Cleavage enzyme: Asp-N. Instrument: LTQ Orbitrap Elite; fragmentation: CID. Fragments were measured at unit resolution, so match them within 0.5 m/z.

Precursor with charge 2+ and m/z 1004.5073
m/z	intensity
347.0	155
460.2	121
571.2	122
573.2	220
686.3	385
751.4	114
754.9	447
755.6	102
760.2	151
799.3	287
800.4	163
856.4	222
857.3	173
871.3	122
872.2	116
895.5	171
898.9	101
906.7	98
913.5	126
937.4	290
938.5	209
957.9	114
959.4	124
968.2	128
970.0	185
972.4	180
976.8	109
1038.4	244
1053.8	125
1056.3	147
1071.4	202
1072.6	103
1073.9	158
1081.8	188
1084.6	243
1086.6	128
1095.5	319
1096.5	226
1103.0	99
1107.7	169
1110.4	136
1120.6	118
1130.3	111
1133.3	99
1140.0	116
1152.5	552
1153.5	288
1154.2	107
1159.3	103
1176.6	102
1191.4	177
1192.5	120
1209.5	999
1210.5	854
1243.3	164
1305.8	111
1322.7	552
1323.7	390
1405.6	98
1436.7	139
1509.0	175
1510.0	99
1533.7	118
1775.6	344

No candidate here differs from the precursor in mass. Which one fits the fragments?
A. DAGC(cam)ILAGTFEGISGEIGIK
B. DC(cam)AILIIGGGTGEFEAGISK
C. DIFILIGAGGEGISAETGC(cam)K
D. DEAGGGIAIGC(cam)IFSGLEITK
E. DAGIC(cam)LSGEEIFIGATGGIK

B, which is DC(cam)AILIIGGGTGEFEAGISK. Totals of matched b and y ions: 2 for A, 16 for B, 3 for C, 1 for D and 3 for E.

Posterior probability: 0.99
Labelled peaks: 751.4 is y7, 937.4 is y9, 1038.4 is y10, 1095.5 is y11, 1152.5 is y12, 1209.5 is y13, 1322.7 is y14, 347.0 is b3, 460.2 is b4, 573.2 is b5, 686.3 is b6, 799.3 is b7, 856.4 is b8, 913.5 is b9, 1071.4 is b11, 1533.7 is b15, 895.5 is b9-H2O, 1110.4 is b12-H2O, 800.4 is b7 M+1, 938.5 is y9 M+1, 1072.6 is b11 M+1, 1096.5 is y11 M+1, 1153.5 is y12 M+1, 1210.5 is y13 M+1, 1323.7 is y14 M+1